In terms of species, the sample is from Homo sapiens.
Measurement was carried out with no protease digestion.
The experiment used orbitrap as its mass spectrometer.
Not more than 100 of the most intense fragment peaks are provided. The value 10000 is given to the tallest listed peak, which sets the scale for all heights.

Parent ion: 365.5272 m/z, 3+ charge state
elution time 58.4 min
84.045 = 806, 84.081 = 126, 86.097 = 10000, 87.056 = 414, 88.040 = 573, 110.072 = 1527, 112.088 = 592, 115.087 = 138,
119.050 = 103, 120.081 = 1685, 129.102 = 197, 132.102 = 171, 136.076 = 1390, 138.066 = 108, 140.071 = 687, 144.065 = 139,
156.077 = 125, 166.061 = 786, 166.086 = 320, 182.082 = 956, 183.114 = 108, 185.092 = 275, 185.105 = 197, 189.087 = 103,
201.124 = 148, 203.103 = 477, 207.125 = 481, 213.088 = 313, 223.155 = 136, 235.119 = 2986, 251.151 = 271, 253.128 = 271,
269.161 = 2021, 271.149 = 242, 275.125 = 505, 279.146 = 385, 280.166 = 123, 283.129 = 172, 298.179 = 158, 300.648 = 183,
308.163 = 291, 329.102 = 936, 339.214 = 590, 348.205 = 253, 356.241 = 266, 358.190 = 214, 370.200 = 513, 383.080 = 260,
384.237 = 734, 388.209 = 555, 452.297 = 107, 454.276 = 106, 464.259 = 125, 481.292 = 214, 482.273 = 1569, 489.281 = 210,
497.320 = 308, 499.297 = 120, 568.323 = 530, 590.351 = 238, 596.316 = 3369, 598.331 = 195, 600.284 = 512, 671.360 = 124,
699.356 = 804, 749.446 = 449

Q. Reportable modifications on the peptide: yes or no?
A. Modifications to report: none.

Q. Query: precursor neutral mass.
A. 1093.560 Da, where the mass equals 3 times (m/z − 1.00728).

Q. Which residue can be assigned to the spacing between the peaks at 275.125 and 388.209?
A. The gap equals 113.084 and corresponds to leucine or isoleucine (L/I), which has a residue mass of 113.084.

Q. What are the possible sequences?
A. HHIPDVITY - 99%

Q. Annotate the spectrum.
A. 86.10 is imm L/I; 88.04 is imm D; 110.07 is imm H; 136.08 is imm Y; 138.07 is b2++; 182.08 is y1; 275.13 is b2; 283.13 is y2; 300.65 is b5++; 348.21 is int HIP; 370.20 is b3-H2O; 388.21 is b3; 600.28 is b5; 671.36 is a6; 699.36 is b6

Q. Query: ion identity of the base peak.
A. That's imm L/I at m/z 86.097, in other words the immonium ion of leucine or isoleucine.